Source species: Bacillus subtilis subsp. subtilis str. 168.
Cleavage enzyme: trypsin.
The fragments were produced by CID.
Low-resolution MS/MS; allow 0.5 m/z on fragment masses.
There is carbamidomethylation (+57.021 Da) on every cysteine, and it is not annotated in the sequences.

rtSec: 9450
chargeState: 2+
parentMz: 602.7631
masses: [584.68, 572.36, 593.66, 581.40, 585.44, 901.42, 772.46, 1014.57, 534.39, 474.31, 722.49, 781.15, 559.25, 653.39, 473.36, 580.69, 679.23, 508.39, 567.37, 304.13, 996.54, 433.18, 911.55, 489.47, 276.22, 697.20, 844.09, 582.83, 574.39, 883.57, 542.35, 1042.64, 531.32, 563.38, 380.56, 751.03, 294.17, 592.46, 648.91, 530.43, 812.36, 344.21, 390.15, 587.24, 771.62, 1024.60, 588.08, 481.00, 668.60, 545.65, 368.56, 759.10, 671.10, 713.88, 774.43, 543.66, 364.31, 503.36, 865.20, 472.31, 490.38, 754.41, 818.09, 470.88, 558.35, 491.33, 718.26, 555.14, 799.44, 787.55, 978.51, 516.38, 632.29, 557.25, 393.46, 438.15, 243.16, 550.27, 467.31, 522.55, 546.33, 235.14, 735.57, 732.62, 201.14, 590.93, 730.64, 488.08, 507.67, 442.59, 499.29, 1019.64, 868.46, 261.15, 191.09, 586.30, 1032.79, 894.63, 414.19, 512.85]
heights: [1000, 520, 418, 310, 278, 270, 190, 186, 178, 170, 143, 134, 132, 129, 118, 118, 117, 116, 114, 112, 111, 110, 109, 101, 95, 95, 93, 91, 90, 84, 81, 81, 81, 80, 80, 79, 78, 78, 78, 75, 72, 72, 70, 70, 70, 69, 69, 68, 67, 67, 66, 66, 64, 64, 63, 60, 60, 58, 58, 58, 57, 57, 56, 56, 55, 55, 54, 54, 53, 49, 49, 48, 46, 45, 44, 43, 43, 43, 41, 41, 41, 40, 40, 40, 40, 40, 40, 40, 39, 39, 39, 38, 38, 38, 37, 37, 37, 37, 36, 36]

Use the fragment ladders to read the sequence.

The precursor sits at m/z 602.7631 with charge 2+, so the neutral mass is 1203.512 Da.

y series, reading in from the C-terminus, initial value water plus a proton (19.018):
y? 294.17: +275.15 = a gap consistent with C(+57.02) + D, or F + K/Q, or K/Q + M(+15.99)
y? 508.39: +214.22 = a gap consistent with D + V, or L/I + T
y? 772.46: +264.07 = a gap consistent with T + Y
y? 901.42: +128.96 = E
y? 1014.57: +113.15 = L/I
From the final y ion to the full peptide (MH+): 189.95 = a gap, not read here

The b ladder begins at 1.007 (a proton) and is read from the N-terminus:
b2 304.13: +303.12 = a gap consistent with F + R, or M(+15.99) + R
b3 433.18: +129.05 = E
b4 534.39: +101.21 = T
b? 911.55: +377.16 = a gap, not read here
b? 1042.64: +131.09 = M
Whole peptide (MH+, less water) minus the last b ion: 143.87 = a gap consistent with G + S

Given the precursor mass, the b ion at 534.39 and the y ion at 508.39 break bonds that are 162.75 apart: Y

Combined: (189.95 Da)LETY(214.22 Da)M(143.87 Da). These steps give only the mass of each gap. Leu and Ile weigh the same, so both are written L.

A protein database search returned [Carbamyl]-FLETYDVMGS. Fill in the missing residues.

- [Carbamyl]-F: calculated 190.074, observed 189.95
- DV: calculated 214.095, observed 214.22
- GS: calculated 144.053, observed 143.87
Whole peptide: calculated 1203.512 Da, measured 1203.512.

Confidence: high
Ions assigned:
- y3, 294.17
- y5, 508.39
- y7, 772.46
- y8, 901.42
- y9, 1014.57
- b2, 304.13
- b3, 433.18
- b4, 534.39
- b7, 911.55
- b8, 1042.64
- y6-H2O, 653.39
- y7-H2O, 754.41
- y9-H2O, 996.54
- b4-H2O, 516.38
- b8-H2O, 1024.60
- a2 or y3-H2O, 276.22
- precursor-H2O^2+, 593.66